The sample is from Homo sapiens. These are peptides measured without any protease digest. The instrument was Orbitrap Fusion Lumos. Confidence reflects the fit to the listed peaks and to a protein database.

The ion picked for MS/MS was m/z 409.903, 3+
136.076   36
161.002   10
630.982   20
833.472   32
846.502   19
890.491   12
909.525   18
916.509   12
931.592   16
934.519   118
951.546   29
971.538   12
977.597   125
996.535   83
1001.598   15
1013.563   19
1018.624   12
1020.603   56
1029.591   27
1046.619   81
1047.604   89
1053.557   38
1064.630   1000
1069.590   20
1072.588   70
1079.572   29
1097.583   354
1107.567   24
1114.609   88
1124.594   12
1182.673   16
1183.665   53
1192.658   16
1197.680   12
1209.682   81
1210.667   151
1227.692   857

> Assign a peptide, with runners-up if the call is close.
LTYRRRLSY (confidence 0.99)

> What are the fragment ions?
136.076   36 [immonium Y]
161.002   10 [unassigned]
630.982   20 [unassigned]
833.472   32 [y6-NH3]
846.502   19 [b6]
890.491   12 [unassigned]
909.525   18 [unassigned]
916.509   12 [unassigned]
931.592   16 [unassigned]
934.519   118 [unassigned]
951.546   29 [unassigned]
971.538   12 [unassigned]
977.597   125 [unassigned]
996.535   83 [y7-NH3]
1001.598   15 [unassigned]
1013.563   19 [y7]
1018.624   12 [a8]
1020.603   56 [unassigned]
1029.591   27 [b8-NH3]
1046.619   81 [b8]
1047.604   89 [unassigned]
1053.557   38 [unassigned]
1064.630   1000 [unassigned]
1069.590   20 [unassigned]
1072.588   70 [unassigned]
1079.572   29 [unassigned]
1097.583   354 [y8-NH3]
1107.567   24 [unassigned]
1114.609   88 [y8]
1124.594   12 [unassigned]
1182.673   16 [unassigned]
1183.665   53 [unassigned]
1192.658   16 [unassigned]
1197.680   12 [unassigned]
1209.682   81 [unassigned]
1210.667   151 [unassigned]
1227.692   857 [precursor]

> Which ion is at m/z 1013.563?
That's y7 at m/z 1013.563, in other words the last 7 residues (YRRRLSY), charge 1+.

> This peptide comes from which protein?
Large ribosomal subunit protein eL34 (RPL34, P49207), residues 5 to 13.

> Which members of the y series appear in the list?
y7 and y8.

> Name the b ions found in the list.
b6 and b8.